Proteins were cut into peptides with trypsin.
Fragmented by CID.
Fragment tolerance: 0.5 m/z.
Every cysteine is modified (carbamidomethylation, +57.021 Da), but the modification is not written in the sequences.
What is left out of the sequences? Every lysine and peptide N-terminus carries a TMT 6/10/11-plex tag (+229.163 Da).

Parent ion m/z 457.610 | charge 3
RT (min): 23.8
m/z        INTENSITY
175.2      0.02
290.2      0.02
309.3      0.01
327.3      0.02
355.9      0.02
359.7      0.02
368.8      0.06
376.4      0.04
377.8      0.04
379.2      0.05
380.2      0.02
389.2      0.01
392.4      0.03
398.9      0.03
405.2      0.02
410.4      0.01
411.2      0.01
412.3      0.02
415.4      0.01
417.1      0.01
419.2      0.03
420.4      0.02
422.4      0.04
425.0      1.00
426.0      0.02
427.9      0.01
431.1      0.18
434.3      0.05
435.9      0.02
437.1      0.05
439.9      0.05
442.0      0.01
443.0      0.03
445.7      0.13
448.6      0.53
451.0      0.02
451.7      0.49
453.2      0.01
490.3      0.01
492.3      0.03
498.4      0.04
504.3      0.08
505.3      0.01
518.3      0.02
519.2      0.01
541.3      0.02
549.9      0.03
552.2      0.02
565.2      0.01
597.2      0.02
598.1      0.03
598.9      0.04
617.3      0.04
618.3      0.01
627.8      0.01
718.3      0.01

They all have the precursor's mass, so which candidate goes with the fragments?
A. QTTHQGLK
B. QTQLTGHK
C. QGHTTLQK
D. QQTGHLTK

The answer is C. Compare the matched b and y ions: 3 for A, 3 for B, 13 for C and 4 for D.

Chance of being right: 0.98
Peak annotations: y1+ (376.4) | y2+ (504.3) | y3+ (617.3) | b3+ (552.2) | b4++ (327.3) | b5++ (377.8) | b6++ (434.3) | prec-H2O+++ (451.7) | y2+ isotope (505.3) | y3+ isotope (618.3)